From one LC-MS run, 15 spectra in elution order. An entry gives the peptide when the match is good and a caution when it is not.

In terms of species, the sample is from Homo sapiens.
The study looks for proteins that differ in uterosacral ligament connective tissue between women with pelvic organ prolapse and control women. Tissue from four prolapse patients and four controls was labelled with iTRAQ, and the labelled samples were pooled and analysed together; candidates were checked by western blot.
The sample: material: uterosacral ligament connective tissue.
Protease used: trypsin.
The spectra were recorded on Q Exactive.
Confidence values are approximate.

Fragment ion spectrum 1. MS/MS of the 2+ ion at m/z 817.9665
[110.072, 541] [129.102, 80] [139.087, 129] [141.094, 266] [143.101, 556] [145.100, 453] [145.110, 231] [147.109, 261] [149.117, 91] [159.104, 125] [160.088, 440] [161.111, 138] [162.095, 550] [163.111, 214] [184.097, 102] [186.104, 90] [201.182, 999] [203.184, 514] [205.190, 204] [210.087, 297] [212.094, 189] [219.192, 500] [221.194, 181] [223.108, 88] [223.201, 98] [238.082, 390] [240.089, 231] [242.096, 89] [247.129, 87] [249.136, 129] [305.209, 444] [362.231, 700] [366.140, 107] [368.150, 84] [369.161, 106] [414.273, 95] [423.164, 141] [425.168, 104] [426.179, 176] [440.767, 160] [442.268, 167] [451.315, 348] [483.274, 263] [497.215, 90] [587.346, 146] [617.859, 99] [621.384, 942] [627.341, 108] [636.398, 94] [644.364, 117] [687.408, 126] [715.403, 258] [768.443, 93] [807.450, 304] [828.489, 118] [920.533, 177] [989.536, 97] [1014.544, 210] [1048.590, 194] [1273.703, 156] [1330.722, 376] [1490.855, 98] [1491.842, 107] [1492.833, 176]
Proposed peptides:
1. [iTRAQ8plex]-GPQGALGEP[Oxidation]GK[iTRAQ8plex] (prob. 75%)
2. anything else (prob. 25%)
Neutral mass: 1633.918 Da
Fragment matches: [(305.209, "tag ion"), (362.231, "b1"), (451.315, "y1"), (587.346, "b3"), (621.384, "y3"), (627.341, "b4-NH3"), (644.364, "b4"), (687.408, "a5"), (715.403, "b5"), (807.450, "y5"), (828.489, "b6"), (920.533, "y6"), (1014.544, "b8"), (1048.590, "y8"), (1273.703, "y10")]

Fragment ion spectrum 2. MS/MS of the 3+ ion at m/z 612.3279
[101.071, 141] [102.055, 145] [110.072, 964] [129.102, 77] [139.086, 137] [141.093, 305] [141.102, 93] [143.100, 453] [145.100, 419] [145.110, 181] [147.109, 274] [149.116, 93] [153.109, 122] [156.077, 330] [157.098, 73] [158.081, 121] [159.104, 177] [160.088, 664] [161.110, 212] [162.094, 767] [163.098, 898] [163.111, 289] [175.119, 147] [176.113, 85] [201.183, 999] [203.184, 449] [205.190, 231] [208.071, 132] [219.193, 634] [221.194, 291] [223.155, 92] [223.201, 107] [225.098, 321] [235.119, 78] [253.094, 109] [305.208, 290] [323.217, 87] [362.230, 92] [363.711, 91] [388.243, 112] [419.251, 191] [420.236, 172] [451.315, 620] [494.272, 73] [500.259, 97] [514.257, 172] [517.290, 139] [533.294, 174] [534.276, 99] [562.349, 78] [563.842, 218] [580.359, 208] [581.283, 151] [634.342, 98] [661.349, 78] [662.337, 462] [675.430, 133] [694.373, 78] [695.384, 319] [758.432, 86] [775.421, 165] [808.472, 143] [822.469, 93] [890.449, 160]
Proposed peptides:
1. [iTRAQ8plex]-NNQ[Deamidated]IDHIDEK[iTRAQ8plex] (prob. 55%)
2. [iTRAQ8plex]-N[Deamidated]NQIDHIDEK[iTRAQ8plex] (prob. 25%)
3. [iTRAQ8plex]-NN[Deamidated]QIDHIDEK[iTRAQ8plex] (prob. 20%)
From protein: Lumican (LUM, P51884); Organism: Homo sapiens; Neutral mass: 1833.962 Da
Fragment matches under the best match: [(102.055, "E immonium"), (110.072, "H immonium"), (305.208, "tag ion"), (419.251, "b1"), (451.315, "y1"), (514.257, "b6^2+"), (533.294, "b2"), (562.349, "y2-H2O"), (580.359, "y2"), (634.342, "a3"), (662.337, "b3"), (695.384, "y3"), (775.421, "b4"), (808.472, "y4"), (890.449, "b5")]

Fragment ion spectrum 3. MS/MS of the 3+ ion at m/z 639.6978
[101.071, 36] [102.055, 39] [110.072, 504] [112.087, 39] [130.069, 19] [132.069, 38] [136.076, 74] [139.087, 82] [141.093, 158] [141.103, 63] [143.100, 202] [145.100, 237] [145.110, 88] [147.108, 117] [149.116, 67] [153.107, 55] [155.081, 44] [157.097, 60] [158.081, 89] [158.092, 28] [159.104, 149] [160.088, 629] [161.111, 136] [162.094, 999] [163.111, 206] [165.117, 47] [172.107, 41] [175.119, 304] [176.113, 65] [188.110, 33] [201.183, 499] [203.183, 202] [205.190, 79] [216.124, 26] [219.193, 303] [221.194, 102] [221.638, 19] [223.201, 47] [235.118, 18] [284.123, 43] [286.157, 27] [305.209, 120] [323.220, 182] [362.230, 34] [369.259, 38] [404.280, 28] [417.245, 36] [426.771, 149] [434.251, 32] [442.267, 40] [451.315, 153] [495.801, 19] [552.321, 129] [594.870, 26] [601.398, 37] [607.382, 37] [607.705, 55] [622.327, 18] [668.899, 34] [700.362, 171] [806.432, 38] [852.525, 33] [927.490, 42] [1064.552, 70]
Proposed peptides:
1. [iTRAQ8plex]-K[iTRAQ8plex]DHNIPGELER isolated at M+1 (prob. 99%)
Calculated mass: 1915.0737 Da; Intensity explained: 21%; Cleavages seen: 7 of 10; From protein: Myosin-10 (MYH10, P35580); Organism: Homo sapiens; Neutral mass: 1916.072 Da (M+1 peak)
Fragment matches: [(102.055, "E immonium"), (110.072, "H immonium"), (112.087, "R-NH3 immonium"), (158.092, "y1-NH3"), (175.119, "y1"), (369.259, "b1^2+"), (417.245, "y3"), (426.771, "b2^2+"), (552.321, "b4^2+"), (700.362, "y6"), (852.525, "b2"), (927.490, "y8"), (1064.552, "y9")]

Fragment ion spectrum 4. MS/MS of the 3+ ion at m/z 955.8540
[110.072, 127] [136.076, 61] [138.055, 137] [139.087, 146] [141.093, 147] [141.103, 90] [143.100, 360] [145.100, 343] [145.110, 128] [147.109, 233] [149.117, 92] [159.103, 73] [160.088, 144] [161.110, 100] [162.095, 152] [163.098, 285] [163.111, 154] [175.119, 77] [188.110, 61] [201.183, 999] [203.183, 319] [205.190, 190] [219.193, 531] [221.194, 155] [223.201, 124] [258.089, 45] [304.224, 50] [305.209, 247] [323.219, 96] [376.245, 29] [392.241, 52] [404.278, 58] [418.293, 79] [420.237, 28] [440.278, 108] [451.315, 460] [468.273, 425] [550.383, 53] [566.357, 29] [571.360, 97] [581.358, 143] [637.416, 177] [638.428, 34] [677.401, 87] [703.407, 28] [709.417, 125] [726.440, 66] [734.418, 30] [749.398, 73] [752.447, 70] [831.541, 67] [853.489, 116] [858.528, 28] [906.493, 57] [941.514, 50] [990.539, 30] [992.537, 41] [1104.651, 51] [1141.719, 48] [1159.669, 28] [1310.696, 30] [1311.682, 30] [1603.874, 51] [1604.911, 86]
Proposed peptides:
1. [iTRAQ8plex]-YIQK[iTRAQ8plex]PDNSPC[Carbamidomethyl]SITDSVK[iTRAQ8plex] isolated at M+1 (prob. 98%)
Calculated mass: 2863.5518 Da; Intensity explained: 26%; Cleavages seen: 12 of 16; From protein: Target of Nesh-SH3 (ABI3BP, Q7Z7G0); Organism: Homo sapiens; Neutral mass: 2864.540 Da (M+1 peak)
Fragment matches: [(136.076, "Y immonium"), (305.209, "tag ion"), (440.278, "a1"), (451.315, "y1"), (468.273, "b1"), (550.383, "y2"), (571.360, "b4^2+"), (581.358, "b2"), (637.416, "y3"), (677.401, "b6^2+"), (709.417, "b3"), (734.418, "b7^2+"), (752.447, "y4"), (853.489, "y5"), (1141.719, "b4"), (1310.696, "y9")]

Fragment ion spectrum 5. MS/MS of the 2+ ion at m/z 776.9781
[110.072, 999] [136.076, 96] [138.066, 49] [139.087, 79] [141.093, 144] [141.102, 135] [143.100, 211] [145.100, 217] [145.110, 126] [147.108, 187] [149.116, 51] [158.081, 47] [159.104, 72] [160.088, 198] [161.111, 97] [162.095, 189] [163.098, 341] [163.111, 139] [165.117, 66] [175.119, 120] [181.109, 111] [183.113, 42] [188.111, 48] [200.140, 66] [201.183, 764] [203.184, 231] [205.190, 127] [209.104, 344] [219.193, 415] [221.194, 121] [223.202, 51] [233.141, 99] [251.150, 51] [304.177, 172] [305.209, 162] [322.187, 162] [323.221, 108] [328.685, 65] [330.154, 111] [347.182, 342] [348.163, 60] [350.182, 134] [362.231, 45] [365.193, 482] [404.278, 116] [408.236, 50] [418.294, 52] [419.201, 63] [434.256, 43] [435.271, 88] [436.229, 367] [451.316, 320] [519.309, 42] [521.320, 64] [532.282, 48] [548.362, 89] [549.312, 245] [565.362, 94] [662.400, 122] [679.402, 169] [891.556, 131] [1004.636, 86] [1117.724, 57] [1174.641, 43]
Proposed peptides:
1. NLHALILVNNK[iTRAQ8plex] (prob. 99%)
Calculated mass: 1551.9404 Da; Intensity explained: 40%; Cleavages seen: 7 of 10; From protein: Decorin (DCN, P07585); Organism: Homo sapiens; Neutral mass: 1551.942 Da
Fragment matches: [(110.072, "H immonium"), (200.140, "a2"), (322.187, "int LHA"), (347.182, "b3-H2O"), (348.163, "b3-NH3"), (365.193, "b3"), (408.236, "a4"), (419.201, "b4-NH3"), (435.271, "int LHAL"), (436.229, "b4"), (451.316, "y1"), (521.320, "a5"), (532.282, "b5-NH3"), (549.312, "b5"), (565.362, "y2"), (662.400, "b6"), (679.402, "y3"), (891.556, "y5"), (1004.636, "y6"), (1117.724, "y7")]

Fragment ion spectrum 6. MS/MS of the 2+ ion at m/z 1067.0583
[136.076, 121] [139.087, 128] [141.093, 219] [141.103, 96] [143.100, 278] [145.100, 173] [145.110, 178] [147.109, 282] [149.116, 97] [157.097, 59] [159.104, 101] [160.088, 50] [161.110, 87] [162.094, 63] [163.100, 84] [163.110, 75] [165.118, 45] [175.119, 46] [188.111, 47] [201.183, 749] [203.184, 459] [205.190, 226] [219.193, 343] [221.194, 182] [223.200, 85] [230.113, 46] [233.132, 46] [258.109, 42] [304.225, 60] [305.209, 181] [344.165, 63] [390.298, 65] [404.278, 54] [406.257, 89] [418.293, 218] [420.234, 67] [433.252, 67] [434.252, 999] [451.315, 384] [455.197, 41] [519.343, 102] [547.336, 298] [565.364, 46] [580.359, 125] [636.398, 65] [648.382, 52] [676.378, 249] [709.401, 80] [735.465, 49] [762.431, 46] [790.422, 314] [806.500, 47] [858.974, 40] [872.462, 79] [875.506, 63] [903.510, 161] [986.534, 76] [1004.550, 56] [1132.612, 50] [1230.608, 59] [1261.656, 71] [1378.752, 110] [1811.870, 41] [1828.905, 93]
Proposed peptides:
1. [iTRAQ8plex]-EIENLTQQ[Deamidated]YEEK[iTRAQ8plex] (prob. 95%)
2. [iTRAQ8plex]-EIENLTQ[Deamidated]QYEEK[iTRAQ8plex] (prob. 5%)
Calculated mass: 2132.1099 Da; Intensity explained: 40%; Cleavages seen: 11 of 11; From protein: Myosin-11 (MYH11, P35749); Organism: Homo sapiens; Neutral mass: 2132.102 Da
Fragment matches under the best match: [(136.076, "Y immonium"), (305.209, "tag ion"), (406.257, "a1"), (434.252, "b1"), (451.315, "y1"), (519.343, "a2"), (547.336, "b2"), (580.359, "y2"), (648.382, "a3"), (676.378, "b3"), (709.401, "y3"), (762.431, "a4"), (790.422, "b4"), (872.462, "y4"), (875.506, "a5"), (903.510, "b5"), (986.534, "b6-H2O"), (1004.550, "b6"), (1132.612, "b7"), (1230.608, "y7"), (1261.656, "b8")]

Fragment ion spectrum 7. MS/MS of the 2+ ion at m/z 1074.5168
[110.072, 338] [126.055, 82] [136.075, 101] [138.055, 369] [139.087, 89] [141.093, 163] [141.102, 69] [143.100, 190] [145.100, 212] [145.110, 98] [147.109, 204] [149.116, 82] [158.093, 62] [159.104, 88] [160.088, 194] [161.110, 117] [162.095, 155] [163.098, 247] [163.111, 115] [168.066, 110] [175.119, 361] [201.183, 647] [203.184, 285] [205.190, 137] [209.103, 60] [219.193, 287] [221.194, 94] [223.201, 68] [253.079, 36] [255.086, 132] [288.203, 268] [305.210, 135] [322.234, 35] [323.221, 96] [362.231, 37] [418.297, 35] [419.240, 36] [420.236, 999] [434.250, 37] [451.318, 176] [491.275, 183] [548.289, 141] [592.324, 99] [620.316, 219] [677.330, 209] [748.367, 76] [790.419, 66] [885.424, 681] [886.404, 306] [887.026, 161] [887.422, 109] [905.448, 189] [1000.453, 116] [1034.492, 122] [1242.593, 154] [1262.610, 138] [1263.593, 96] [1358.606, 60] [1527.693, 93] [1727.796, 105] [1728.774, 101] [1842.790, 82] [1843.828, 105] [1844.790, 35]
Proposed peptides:
1. [iTRAQ8plex]-DAEGLDEIDHAEMELR isolated at M+1 (prob. 99%)
Calculated mass: 2146.0155 Da; Intensity explained: 45%; Cleavages seen: 13 of 15; From protein: Plasma membrane calcium-transporting ATPase 4 (ATP2B4, P23634); Organism: Homo sapiens; Neutral mass: 2147.019 Da (M+1 peak)
Fragment matches: [(110.072, "H immonium"), (158.093, "y1-NH3"), (175.119, "y1"), (209.103, "int HA"), (288.203, "y2"), (305.210, "tag ion"), (420.236, "b1"), (491.275, "b2"), (548.289, "y4"), (592.324, "a3"), (620.316, "b3"), (677.330, "b4"), (748.367, "y6"), (790.419, "b5"), (885.424, "y7"), (905.448, "b6"), (1000.453, "y8"), (1034.492, "b7"), (1242.593, "y10"), (1262.610, "b9"), (1527.693, "y13"), (1727.796, "y15")]

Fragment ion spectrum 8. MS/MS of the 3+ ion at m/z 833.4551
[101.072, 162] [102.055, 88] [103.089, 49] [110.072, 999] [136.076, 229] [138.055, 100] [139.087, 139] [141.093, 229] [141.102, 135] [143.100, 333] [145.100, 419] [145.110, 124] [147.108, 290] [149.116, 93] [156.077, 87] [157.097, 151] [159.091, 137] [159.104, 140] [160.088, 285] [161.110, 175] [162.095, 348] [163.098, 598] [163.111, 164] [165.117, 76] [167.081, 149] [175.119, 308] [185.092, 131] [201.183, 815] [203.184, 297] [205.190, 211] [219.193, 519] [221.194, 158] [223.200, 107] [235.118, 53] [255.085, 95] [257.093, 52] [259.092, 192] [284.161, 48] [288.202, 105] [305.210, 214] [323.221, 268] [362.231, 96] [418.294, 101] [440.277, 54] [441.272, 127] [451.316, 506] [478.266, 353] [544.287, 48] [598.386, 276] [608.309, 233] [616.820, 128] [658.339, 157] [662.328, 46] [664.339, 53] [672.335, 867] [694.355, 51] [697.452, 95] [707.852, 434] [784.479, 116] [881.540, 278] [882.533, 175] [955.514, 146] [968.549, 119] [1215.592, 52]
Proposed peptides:
1. [iTRAQ8plex]-HRLEDMEQALSPSVFK[iTRAQ8plex] isolated at M+3 (prob. 99%)
Calculated mass: 2494.3464 Da; Intensity explained: 36%; Cleavages seen: 9 of 15; From protein: Plasma protease C1 inhibitor (SERPING1, P05155); Organism: Homo sapiens; Neutral mass: 2497.343 Da (M+3 peak)
Fragment matches: [(101.072, "Q immonium"), (102.055, "E immonium"), (110.072, "H immonium"), (284.161, "int PSV"), (305.210, "tag ion"), (441.272, "y5^2+"), (451.316, "y1"), (478.266, "b5^2+"), (598.386, "y2"), (608.309, "b7^2+"), (672.335, "b8^2+"), (697.452, "y3"), (707.852, "b9^2+"), (784.479, "y4"), (881.540, "y5"), (955.514, "b5"), (1215.592, "b7")]

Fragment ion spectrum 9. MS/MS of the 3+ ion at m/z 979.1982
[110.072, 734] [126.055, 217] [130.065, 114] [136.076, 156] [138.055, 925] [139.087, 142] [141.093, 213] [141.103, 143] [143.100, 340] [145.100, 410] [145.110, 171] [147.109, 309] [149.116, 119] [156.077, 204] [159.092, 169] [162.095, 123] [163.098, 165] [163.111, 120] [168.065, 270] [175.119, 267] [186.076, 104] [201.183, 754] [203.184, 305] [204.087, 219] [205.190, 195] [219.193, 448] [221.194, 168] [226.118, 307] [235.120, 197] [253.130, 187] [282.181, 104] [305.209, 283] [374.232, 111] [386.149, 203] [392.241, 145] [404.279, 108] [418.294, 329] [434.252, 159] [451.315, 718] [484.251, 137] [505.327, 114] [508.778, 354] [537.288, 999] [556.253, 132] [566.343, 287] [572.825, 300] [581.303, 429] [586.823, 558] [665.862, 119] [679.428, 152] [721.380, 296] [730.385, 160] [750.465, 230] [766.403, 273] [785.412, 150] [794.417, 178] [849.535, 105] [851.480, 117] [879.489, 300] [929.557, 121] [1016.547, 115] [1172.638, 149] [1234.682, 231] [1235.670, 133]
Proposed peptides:
1. [iTRAQ8plex]-SITC[Carbamidomethyl]IHGVWTQLPQC[Carbamidomethyl]VAIDK[iTRAQ8plex] isolated at M+1 (prob. 98%)
Calculated mass: 2933.5717 Da; Intensity explained: 43%; Cleavages seen: 15 of 19; From protein: Complement factor H (CFH, P08603); Organism: Homo sapiens; Neutral mass: 2934.573 Da (M+1 peak)
Fragment matches: [(110.072, "H immonium"), (159.092, "W immonium"), (305.209, "tag ion"), (386.149, "int PQC[Carbamidomethyl]"), (392.241, "b1"), (451.315, "y1"), (505.327, "b2"), (508.778, "b6^2+"), (537.288, "b7^2+"), (556.253, "int PQC[Carbamidomethyl]VA"), (566.343, "y2"), (586.823, "b8^2+"), (665.862, "y9-NH3^2+"), (679.428, "y3"), (721.380, "b10-H2O^2+"), (730.385, "b10^2+"), (750.465, "y4"), (766.403, "b4"), (785.412, "b11-H2O^2+"), (794.417, "b11^2+"), (849.535, "y5"), (879.489, "b5"), (1016.547, "b6"), (1172.638, "b8"), (1234.682, "y8")]

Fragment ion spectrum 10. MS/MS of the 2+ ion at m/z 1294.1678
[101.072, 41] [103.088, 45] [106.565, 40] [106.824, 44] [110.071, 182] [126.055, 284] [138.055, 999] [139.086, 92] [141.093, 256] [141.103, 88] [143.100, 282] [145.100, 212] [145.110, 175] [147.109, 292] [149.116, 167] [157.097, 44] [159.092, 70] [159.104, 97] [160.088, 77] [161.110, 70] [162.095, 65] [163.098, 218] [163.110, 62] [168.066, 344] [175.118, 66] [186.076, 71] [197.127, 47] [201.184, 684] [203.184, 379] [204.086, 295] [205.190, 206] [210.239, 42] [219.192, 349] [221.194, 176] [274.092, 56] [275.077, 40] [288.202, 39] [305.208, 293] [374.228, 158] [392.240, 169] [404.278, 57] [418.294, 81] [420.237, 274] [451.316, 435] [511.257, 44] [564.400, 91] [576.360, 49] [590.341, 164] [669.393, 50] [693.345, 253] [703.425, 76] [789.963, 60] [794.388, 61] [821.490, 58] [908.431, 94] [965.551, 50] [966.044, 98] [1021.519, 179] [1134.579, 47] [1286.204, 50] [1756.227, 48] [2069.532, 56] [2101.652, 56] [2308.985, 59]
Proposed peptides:
1. [iTRAQ8plex]-SWDTNLIEC[Carbamidomethyl]NLDQELK[iTRAQ8plex] isolated at M+1 (prob. 90%)
Calculated mass: 2585.3257 Da; Intensity explained: 18%; Cleavages seen: 9 of 15; From protein: Microtubule-associated protein 1B (MAP1B, P46821); Organism: Homo sapiens; Neutral mass: 2586.321 Da (M+1 peak)
Fragment matches: [(159.092, "W immonium"), (305.208, "tag ion"), (392.240, "b1"), (451.316, "y1"), (564.400, "y2"), (693.345, "b3"), (794.388, "b4"), (821.490, "y4"), (908.431, "b5"), (1021.519, "b6"), (1134.579, "b7")]

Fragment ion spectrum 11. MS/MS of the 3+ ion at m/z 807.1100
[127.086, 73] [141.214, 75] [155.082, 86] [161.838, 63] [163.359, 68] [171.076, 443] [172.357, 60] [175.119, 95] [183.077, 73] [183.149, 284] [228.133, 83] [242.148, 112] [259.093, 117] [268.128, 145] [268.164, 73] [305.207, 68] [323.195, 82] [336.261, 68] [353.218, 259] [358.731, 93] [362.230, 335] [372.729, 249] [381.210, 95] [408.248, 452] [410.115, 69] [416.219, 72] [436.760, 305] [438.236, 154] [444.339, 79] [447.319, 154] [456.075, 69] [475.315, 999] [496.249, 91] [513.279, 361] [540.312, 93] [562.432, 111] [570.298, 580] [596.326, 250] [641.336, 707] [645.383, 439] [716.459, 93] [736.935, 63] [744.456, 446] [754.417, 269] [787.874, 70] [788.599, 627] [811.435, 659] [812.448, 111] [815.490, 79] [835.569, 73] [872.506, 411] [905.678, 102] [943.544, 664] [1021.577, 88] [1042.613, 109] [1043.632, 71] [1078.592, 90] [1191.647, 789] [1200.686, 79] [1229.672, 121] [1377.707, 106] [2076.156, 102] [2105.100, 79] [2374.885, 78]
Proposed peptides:
1. [iTRAQ8plex]-GLP[Oxidation]GVAGAVGEP[Oxidation]GPLGIAGPP[Oxidation]GAR (prob. 70%)
2. anything else (prob. 30%)
Neutral mass: 2418.308 Da
Fragment matches: [(127.086, "int GP-CO"), (155.082, "int GP"), (171.076, "int P[Oxidation]G"), (175.119, "y1"), (228.133, "int GVA"), (242.148, "int GIA"), (268.128, "int P[Oxidation]GP"), (268.164, "int GPL"), (362.230, "b1"), (381.210, "int P[Oxidation]GPL"), (416.219, "y4"), (438.236, "int P[Oxidation]GPLG"), (447.319, "a2"), (475.315, "b2"), (496.249, "y5-NH3"), (513.279, "y5"), (570.298, "y6"), (596.326, "y13^2+"), (641.336, "y7"), (645.383, "b4"), (716.459, "a5"), (744.456, "b5"), (754.417, "y8"), (811.435, "y9"), (815.490, "b6"), (872.506, "b7"), (943.544, "b8"), (1021.577, "y11"), (1042.613, "b9"), (1078.592, "y12"), (1191.647, "y13"), (1377.707, "y15")]

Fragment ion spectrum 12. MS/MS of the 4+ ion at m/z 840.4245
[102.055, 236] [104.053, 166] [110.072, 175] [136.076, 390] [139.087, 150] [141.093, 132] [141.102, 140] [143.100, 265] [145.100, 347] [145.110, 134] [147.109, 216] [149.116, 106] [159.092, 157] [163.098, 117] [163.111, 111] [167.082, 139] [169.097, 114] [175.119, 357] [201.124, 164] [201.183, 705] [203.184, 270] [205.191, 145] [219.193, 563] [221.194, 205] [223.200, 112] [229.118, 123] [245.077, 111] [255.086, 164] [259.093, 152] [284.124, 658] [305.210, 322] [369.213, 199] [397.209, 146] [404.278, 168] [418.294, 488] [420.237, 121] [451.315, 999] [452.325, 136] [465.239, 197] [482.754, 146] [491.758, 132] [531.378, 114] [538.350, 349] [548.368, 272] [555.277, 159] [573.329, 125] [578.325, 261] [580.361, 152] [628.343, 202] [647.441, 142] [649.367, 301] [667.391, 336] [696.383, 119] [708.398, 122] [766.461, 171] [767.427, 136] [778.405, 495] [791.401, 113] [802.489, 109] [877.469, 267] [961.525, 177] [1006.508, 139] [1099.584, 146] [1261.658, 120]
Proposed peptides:
1. [iTRAQ8plex]-C[Carbamidomethyl]IAEVENDEMPADLPSLAADFVESK[iTRAQ8plex] (prob. 90%)
Calculated mass: 3357.6570 Da; Intensity explained: 39%; Cleavages seen: 11 of 24; From protein: Albumin (ALB, P02768); Organism: Homo sapiens; Neutral mass: 3357.669 Da
Fragment matches: [(102.055, "E immonium"), (104.053, "M immonium"), (284.124, "int PAD"), (305.210, "tag ion"), (369.213, "int PSLA"), (397.209, "int PADL"), (451.315, "y1"), (465.239, "b1"), (538.350, "y2"), (555.277, "int PSLAAD"), (578.325, "b2"), (649.367, "b3"), (667.391, "y3"), (766.461, "y4"), (778.405, "b4"), (877.469, "b5"), (1006.508, "b6"), (1099.584, "y7")]

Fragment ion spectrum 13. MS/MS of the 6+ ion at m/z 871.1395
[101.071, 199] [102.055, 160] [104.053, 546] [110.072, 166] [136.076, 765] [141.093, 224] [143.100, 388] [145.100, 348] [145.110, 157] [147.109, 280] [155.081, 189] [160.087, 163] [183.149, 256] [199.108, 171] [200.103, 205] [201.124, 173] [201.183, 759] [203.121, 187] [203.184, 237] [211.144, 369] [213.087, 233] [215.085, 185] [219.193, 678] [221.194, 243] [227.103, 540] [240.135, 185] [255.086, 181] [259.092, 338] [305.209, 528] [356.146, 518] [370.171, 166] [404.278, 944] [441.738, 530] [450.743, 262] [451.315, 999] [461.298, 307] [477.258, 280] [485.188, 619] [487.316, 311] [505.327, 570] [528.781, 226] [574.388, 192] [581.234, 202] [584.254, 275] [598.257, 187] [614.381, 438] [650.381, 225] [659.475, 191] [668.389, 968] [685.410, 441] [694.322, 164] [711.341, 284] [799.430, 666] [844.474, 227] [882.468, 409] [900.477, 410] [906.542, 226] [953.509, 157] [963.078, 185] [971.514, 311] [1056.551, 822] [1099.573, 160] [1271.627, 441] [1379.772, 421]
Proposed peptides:
1. [iTRAQ8plex]-VTYMTAQGDPEEEVIGTVMVP[Oxidation]GSQNNLLLK[iTRAQ8plex]PLLPDTEYK[iTRAQ8plex] isolated at M+3 (prob. 75%)
2. [iTRAQ8plex]-VTYMTAQGDPEEEVIGTVM[Oxidation]VPGSQNNLLLK[iTRAQ8plex]PLLPDTEYK[iTRAQ8plex] isolated at M+3 (prob. 10%)
3. [iTRAQ8plex]-VTYMTAQGDP[Oxidation]EEEVIGTVMVPGSQNNLLLK[iTRAQ8plex]PLLPDTEYK[iTRAQ8plex] isolated at M+3 (prob. 5%)
4. anything else (prob. 10%)
From protein: Collagen alpha-1(XIV) chain (COL14A1, Q05707); Organism: Homo sapiens; Neutral mass: 5220.793 Da (M+3 peak)
Fragment matches under the best match: [(101.071, "Q immonium"), (102.055, "E immonium"), (104.053, "M immonium"), (136.076, "Y immonium"), (183.149, "int PL-CO"), (199.108, "int PE-CO"), (200.103, "int AQ"), (201.124, "int TV"), (211.144, "int PL"), (213.087, "int DP"), (227.103, "int PE"), (259.092, "int EE"), (305.209, "tag ion"), (356.146, "int PEE"), (404.278, "b1"), (451.315, "y1"), (485.188, "int PEEE"), (487.316, "b2-H2O"), (505.327, "b2"), (528.781, "y6^2+"), (584.254, "int PEEEV"), (614.381, "y2"), (650.381, "b3-H2O"), (659.475, "int LLK[iTRAQ8plex]"), (668.389, "b3"), (799.430, "b4"), (844.474, "y4"), (882.468, "b5-H2O"), (900.477, "b5"), (906.542, "y10^2+"), (953.509, "b6-H2O"), (963.078, "y11^2+"), (971.514, "b6"), (1056.551, "y6"), (1099.573, "b7"), (1271.627, "b9"), (1379.772, "y9")]

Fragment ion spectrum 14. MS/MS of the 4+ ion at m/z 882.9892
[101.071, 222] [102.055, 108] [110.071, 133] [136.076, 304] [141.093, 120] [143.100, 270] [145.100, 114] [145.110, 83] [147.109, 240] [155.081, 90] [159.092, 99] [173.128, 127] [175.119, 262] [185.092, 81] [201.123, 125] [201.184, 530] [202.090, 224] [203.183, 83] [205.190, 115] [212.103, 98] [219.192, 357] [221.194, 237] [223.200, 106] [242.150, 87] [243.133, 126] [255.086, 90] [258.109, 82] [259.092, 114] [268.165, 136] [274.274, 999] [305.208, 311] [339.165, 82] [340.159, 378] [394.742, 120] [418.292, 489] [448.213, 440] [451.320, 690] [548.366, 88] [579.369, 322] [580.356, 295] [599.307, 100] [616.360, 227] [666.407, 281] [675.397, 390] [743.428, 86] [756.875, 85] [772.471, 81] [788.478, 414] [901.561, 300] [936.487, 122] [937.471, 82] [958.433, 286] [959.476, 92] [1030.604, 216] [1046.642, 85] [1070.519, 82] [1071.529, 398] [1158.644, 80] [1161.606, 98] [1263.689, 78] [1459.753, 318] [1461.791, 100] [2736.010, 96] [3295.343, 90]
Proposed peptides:
1. [iTRAQ8plex]-FM[Oxidation]C[Carbamidomethyl]AQLPNQVLESISIIDTPGILSGAK[iTRAQ8plex] isolated at M+2 (prob. 80%)
2. [iTRAQ8plex]-FM[Oxidation]C[Carbamidomethyl]AQLPN[Deamidated]QVLESISIIDTPGILSGAK[iTRAQ8plex] isolated at M+1 (prob. 5%)
3. anything else (prob. 15%)
From protein: EH domain-containing protein 2 (EHD2, Q9NZN4); Organism: Homo sapiens; Neutral mass: 3527.928 Da (M+2 peak)
Fragment matches under the best match: [(101.071, "Q immonium"), (102.055, "E immonium"), (305.208, "tag ion"), (451.320, "y1"), (579.369, "y3"), (599.307, "b2"), (666.407, "y4"), (788.478, "y13^2+"), (958.433, "b5"), (1046.642, "y8"), (1071.529, "b6")]

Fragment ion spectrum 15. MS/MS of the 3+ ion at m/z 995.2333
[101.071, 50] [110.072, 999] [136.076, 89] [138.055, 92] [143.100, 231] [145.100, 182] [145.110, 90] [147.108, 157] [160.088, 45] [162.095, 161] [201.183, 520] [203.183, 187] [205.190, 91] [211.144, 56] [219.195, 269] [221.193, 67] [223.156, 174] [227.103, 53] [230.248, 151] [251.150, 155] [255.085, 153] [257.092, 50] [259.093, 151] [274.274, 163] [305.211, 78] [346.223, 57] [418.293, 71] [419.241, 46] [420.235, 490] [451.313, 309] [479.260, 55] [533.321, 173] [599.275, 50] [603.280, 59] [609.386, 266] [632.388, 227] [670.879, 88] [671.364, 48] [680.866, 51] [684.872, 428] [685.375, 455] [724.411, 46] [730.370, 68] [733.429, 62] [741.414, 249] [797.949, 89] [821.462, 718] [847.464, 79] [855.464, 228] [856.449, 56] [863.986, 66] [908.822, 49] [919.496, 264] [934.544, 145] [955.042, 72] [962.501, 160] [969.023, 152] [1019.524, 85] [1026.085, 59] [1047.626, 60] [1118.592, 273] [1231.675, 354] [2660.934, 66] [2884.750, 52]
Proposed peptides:
1. [iTRAQ8plex]-DIVTNN[Deamidated]GVIHLIDQVLIPDSAK[iTRAQ8plex] (prob. 98%)
Calculated mass: 2982.6851 Da; Intensity explained: 64%; Cleavages seen: 20 of 21; From protein: Periostin (POSTN, Q15063); Organism: Homo sapiens; Neutral mass: 2982.678 Da
Fragment matches: [(101.071, "Q immonium"), (110.072, "H immonium"), (211.144, "int IP"), (223.156, "int IH-CO"), (251.150, "int IH"), (305.211, "tag ion"), (420.235, "b1"), (451.313, "y1"), (479.260, "int HLID"), (533.321, "b2"), (609.386, "y3"), (632.388, "b3"), (684.872, "b10^2+"), (685.375, "b10^2+ isotope"), (724.411, "y4"), (733.429, "b4"), (741.414, "b11^2+"), (797.949, "b12^2+"), (821.462, "y5"), (847.464, "b5"), (855.464, "b13^2+"), (919.496, "b14^2+"), (934.544, "y6"), (962.501, "b6"), (969.023, "b15^2+"), (1019.524, "b7"), (1047.626, "y7"), (1118.592, "b8"), (1231.675, "b9")]